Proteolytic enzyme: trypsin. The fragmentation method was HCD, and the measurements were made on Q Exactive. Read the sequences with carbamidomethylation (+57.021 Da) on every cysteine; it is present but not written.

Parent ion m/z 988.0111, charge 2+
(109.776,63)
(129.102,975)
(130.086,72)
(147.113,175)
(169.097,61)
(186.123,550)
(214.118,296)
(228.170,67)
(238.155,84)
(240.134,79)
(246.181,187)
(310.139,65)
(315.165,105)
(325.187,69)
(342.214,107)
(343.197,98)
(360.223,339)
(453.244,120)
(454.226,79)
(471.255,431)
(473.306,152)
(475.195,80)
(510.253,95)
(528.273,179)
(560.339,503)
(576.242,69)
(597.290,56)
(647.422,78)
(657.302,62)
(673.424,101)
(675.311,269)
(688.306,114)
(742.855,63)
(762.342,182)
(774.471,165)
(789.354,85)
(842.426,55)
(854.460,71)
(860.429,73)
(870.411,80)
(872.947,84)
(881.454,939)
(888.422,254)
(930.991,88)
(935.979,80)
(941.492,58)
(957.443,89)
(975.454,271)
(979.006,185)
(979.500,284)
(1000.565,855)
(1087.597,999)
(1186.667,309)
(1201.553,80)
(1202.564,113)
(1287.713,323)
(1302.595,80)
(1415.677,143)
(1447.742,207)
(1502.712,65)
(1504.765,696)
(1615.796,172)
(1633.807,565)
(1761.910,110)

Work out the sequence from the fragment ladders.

The precursor sits at m/z 988.0111 with charge 2+, so the neutral mass is 1974.008 Da.

y series, reading in from the C-terminus, initial value water plus a proton (19.018):
y1 147.113: +128.095 = K
y2 246.181: +99.068 = V
y3 360.223: +114.042 = N
y4 473.306: +113.083 = L/I
y5 560.339: +87.033 = S
y6 673.424: +113.085 = L/I
y7 774.471: +101.047 = T
y9 1000.565: +226.094 = a gap, perhaps E + P
y10 1087.597: +87.032 = S
y11 1186.667: +99.070 = V
y12 1287.713: +101.046 = T
y13 1447.742: +160.029 = C(+57.02)
y14 1504.765: +57.023 = G
y15 1633.807: +129.042 = E
y16 1761.910: +128.103 = K
Delta mass, final y ion to intact peptide (MH+): 213.10 = a gap, perhaps G + R, or N + V

The b-ion series, read from the N-terminus, with a start of 1.007 (one proton):
b2 214.118: +213.111 = a gap, perhaps G + R, or N + V
b3 342.214: +128.096 = K
b4 471.255: +129.041 = E
b5 528.273: +57.018 = G
b6 688.306: +160.033 = C(+57.02)
b7 789.354: +101.048 = T
b8 888.422: +99.068 = V
b9 975.454: +87.032 = S
b11 1201.553: +226.099 = a gap, perhaps E + P
b12 1302.595: +101.042 = T
b13 1415.677: +113.082 = L/I
b14 1502.712: +87.035 = S
b15 1615.796: +113.084 = L/I
From the last b ion to the whole peptide (MH+, less water): 341.21 = an unassigned stretch

Together the steps give (213.111 Da)KEGCTVS(226.099 Da)TLSLNVK, with each open stretch written as its mass. Leu and Ile weigh the same, so both are written L.

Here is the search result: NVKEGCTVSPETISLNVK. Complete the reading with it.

NV accounts for the 213.111 gap (calc. 213.111).
PE accounts for the 226.099 gap (calc. 226.095).
Total: 1974.009 Da calculated, 1974.008 Da from the precursor.

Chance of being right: 99%
Fragment ions: 129.102 y(1)-H2O; 130.086 y(1)-NH3; 147.113 y(1); 186.123 a(2); 214.118 b(2); 228.170 y(2)-H2O; 246.181 y(2); 315.165 int. KEG; 325.187 b(3)-NH3; 342.214 b(3); 343.197 y(3)-NH3; 360.223 y(3); 453.244 b(4)-H2O; 454.226 b(4)-NH3; 471.255 b(4); 473.306 y(4); 475.195 int. KEGC; 528.273 b(5); 560.339 y(5); 673.424 y(6); 688.306 b(6); 742.855 b(14)-H2O++; 774.471 y(7); 789.354 b(7); 860.429 a(8); 870.411 b(8)-H2O; 872.947 y(16)-NH3++; 881.454 y(16)++; 888.422 b(8); 930.991 y(17)++; 957.443 b(9)-H2O; 975.454 b(9); 979.006 parent-H2O++; 979.500 parent-NH3++; 1000.565 y(9); 1087.597 y(10); 1186.667 y(11); 1201.553 b(11); 1202.564 b(11) isotope; 1287.713 y(12); 1302.595 b(12); 1415.677 b(13); 1447.742 y(13); 1502.712 b(14); 1504.765 y(14); 1615.796 b(15); 1633.807 y(15); 1761.910 y(16)